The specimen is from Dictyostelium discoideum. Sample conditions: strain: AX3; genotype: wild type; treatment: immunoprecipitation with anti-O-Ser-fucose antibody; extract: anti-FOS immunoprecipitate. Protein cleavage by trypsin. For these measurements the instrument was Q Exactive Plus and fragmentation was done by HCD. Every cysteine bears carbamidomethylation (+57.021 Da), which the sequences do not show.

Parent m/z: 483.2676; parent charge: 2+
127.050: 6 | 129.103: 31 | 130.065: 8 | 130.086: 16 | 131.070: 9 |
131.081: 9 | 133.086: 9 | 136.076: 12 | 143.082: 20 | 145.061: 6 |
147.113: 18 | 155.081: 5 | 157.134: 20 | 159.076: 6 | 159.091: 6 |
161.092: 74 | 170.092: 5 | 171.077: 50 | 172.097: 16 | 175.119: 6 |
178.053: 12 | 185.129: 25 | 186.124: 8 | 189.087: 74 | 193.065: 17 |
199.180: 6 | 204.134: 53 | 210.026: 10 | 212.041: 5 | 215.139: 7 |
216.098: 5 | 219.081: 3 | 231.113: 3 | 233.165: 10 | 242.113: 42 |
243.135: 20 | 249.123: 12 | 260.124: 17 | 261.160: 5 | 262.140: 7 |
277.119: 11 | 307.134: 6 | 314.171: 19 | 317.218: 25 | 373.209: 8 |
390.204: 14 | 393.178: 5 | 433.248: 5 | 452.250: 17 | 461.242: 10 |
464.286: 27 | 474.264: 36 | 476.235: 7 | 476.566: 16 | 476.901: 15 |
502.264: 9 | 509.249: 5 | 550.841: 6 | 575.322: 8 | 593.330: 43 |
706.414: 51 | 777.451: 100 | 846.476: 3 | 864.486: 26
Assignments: y1 = 147.113; y2 = 204.134; y3 = 317.218; y4 = 464.286; y5 = 593.330; y6 = 706.414; y7 = 777.451; y8 = 864.486; b2 = 189.087; b3 = 260.124; b4 = 373.209; y1-H2O = 129.103; y1-NH3 = 130.086; y2-H2O = 186.124; y5-H2O = 575.322; y8-H2O = 846.476; b2-H2O = 171.077; b3-H2O = 242.113; a2 = 161.092; prec-H2O++ = 474.264; int(SA-CO) = 131.081; int(AL-CO) = 157.134; int(SA) = 159.076; int(AL) = 185.129; int(LE-CO) = 215.139; int(FI-CO) = 233.165; int(LE) = 243.135; int(EF-CO) = 249.123; int(FI) = 261.160; int(EF) = 277.119; int(ALE) = 314.171; int(LEF) = 390.204; int(ALEF) = 461.242
Leading candidate: TSALEFIGK
P(correct): 99%
Modified residues: none | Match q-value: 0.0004 | Protein: Mitochondrial-processing peptidase subunit alpha-2 (mppA2, Q54F93) | Protein's organism: Dictyostelium discoideum | Neutral mass: 964.521 Da